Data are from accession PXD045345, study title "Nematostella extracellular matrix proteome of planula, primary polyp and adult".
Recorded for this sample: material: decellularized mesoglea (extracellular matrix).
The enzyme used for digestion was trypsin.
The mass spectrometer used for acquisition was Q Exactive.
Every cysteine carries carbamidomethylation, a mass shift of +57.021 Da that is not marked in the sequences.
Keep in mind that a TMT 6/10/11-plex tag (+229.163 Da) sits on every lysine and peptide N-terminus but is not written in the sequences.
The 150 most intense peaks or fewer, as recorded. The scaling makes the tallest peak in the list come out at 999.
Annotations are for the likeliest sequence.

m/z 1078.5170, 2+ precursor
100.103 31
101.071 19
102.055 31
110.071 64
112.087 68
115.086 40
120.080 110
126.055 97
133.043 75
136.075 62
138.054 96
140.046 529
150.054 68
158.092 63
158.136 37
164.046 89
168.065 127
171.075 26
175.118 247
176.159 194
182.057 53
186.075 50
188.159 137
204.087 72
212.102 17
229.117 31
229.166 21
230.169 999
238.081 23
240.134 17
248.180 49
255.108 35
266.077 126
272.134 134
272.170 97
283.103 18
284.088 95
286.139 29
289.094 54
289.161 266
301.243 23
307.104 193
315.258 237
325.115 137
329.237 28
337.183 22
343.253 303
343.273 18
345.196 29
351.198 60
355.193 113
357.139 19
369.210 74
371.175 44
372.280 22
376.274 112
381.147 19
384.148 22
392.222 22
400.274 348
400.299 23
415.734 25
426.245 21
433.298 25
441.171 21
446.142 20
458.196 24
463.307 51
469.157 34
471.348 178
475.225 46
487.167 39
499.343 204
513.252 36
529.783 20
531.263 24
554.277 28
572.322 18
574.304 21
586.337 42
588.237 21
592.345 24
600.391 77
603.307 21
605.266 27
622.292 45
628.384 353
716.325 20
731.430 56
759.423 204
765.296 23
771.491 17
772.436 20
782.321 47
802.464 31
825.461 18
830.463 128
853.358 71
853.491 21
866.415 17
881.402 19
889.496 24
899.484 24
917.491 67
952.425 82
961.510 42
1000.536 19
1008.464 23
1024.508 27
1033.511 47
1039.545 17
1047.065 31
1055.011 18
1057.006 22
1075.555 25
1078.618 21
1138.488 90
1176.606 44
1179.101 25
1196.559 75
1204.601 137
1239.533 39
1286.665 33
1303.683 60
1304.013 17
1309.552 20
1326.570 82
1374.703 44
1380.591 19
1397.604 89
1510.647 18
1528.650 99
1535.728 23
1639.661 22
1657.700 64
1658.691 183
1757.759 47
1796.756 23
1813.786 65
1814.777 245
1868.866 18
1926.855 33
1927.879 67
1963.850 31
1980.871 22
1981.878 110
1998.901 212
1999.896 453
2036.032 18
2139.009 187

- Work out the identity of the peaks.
  - y1, 175.118
- y2, 289.161
- y4, 475.225
- y5, 622.292
- y6, 782.321
- y7, 853.358
- y8, 952.425
- y10, 1138.488
- y11, 1239.533
- y12, 1326.570
- y13, 1397.604
- y14, 1528.650
- y15, 1657.700
- y17, 1813.786
- b1, 343.253
- b2, 400.274
- b3, 499.343
- b4, 628.384
- b5, 759.423
- b6, 830.463
- b7, 917.491
- b9, 1075.555
- b10, 1204.601
- b12, 1374.703
- y1-NH3, 158.092
- y2-NH3, 272.134
- y4-NH3, 458.196
- y5-NH3, 605.266
- y6-NH3, 765.296
- y12-NH3, 1309.552
- y13-NH3, 1380.591
- y14-H2O, 1510.647
- y17-NH3, 1796.756
- b7-H2O, 899.484
- b8-H2O, 1000.536
- a1, 315.258
- a2, 372.280
- a3, 471.348
- a4, 600.391
- a5, 731.430
- a6, 802.464
- a7, 889.496
- a10, 1176.606
- internal GVE, 286.139
- immonium E, 102.055
- immonium R-NH3, 112.087
- immonium F, 120.080
- immonium C(cam), 133.043
- cleaved tag, 230.169

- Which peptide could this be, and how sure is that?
    LGVEMASTGEVACFGENR (0.99)

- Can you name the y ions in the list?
  y1, y2, y4, y5, y6, y7, y8, y10, y11, y12, y13, y14, y15 and y17.

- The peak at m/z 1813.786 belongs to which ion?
  m/z 1813.786 is identified as y17, representing the last 17 residues (GVEMASTGEVACFGENR), charge 1+.

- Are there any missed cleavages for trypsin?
  None.

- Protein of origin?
  Multifunctional protein CAD (NEMVEDRAFT_v1g189113, A7SF31), residues 1282 to 1299.